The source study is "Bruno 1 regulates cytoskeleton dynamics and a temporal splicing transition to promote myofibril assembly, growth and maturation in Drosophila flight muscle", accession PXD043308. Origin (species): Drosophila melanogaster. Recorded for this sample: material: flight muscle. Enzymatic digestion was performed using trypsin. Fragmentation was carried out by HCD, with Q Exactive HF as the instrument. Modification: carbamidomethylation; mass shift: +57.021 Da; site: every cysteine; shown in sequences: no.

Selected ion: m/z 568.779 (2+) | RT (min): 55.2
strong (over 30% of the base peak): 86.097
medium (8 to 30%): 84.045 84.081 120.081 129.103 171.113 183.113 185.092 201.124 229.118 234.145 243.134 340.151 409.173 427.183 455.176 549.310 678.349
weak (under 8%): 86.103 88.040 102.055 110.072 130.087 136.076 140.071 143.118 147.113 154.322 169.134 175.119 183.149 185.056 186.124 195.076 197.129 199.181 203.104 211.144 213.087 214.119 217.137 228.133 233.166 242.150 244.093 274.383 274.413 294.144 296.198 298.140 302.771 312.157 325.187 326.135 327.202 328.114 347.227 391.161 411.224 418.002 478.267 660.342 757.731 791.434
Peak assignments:
immonium E-H2O	84.045
immonium K-NH3	84.081
immonium L/I	86.097
immonium D	88.040
a1	102.055
y1-H2O	129.103
y1-NH3	130.087
y1	147.113
a2	203.104
b2-H2O	213.087
y2	234.145
b3-H2O	328.114
y3	347.227
y4	478.267
y5	549.310
y6-H2O	660.342
y6	678.349
y7	791.434
Possible peptides:
1) ETDLEAMLSK: 99%
Mods: none
Calculated mass: 1135.5431 Da
Intensity explained: 45%
Protein: Protein alan shepard (shep, Q8MSV2)
Location: 335-344
Precursor neutral mass: 1135.543 Da